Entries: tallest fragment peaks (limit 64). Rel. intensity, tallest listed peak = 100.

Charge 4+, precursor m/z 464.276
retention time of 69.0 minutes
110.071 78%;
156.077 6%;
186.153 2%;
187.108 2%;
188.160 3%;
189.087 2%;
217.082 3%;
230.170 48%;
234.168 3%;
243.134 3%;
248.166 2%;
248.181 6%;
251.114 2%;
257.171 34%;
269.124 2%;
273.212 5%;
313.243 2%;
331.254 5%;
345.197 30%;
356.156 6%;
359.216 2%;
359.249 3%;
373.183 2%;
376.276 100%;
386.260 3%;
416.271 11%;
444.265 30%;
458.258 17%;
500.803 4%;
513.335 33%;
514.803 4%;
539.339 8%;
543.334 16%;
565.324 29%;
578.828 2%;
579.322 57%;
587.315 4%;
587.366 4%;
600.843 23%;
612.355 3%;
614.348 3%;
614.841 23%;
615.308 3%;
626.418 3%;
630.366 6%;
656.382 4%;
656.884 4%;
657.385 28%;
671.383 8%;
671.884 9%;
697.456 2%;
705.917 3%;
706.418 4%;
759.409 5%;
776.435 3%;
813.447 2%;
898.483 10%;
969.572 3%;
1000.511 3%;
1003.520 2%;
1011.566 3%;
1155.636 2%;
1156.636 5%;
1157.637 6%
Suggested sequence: [+229.1629]-DVVSERLEALHK[+229.1629]
Confidence: almost certain
Modifications: a TMT 6/10/11-plex tag on the N-terminus and a TMT 6/10/11-plex tag on K12
Formula: C76[13C]8H142N20[15N]2O24
Share of listed intensity explained: 77%
Source protein: Spectrin beta chain, erythrocytic (Sptb, P15508)
Taxon: Mus musculus
What each peak is: 110.071 [imm. H]; 187.108 [internal VS]; 189.087 [internal SE-CO]; 217.082 [internal SE]; 230.170 [cleaved tag]; 243.134 [internal LE]; 257.171 [y2²⁺]; 345.197 [b1]; 359.249 [y1-NH3]; 373.183 [internal SER]; 376.276 [y1]; 416.271 [a2]; 444.265 [b2]; 458.258 [b6²⁺]; 513.335 [y2]; 514.803 [b7²⁺]; 539.339 [y7-H2O²⁺]; 543.334 [b3]; 579.322 [b8²⁺]; 612.355 [b4-H2O]; 614.841 [b9²⁺]; 626.418 [y3]; 630.366 [b4]; 656.382 [y9²⁺]; 656.884 [y9²⁺+i]; 671.383 [b10²⁺]; 671.884 [b10²⁺+i]; 697.456 [y4]; 705.917 [y10²⁺]; 706.418 [y10²⁺+i]; 759.409 [b5]; 898.483 [b6-NH3]; 1011.566 [b7-NH3]; 1157.637 [b8]

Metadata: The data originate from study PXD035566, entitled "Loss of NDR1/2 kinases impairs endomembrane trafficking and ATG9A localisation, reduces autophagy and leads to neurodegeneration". The origin of the sample is Mus musculus. Experimental condition: strain: C57BL/6J background; material: hippocampus; time: postnatal day 20; extract: total proteome (phospho-enrichment flow-through), high-pH reversed-phase fraction; tmt mix: 5 control and 5 Ndr1/2 double knockout hippocampi; fraction: high-pH fraction 4. The enzyme used for digestion was trypsin. Peptides were fragmented with HCD and the spectra were recorded on Orbitrap Eclipse.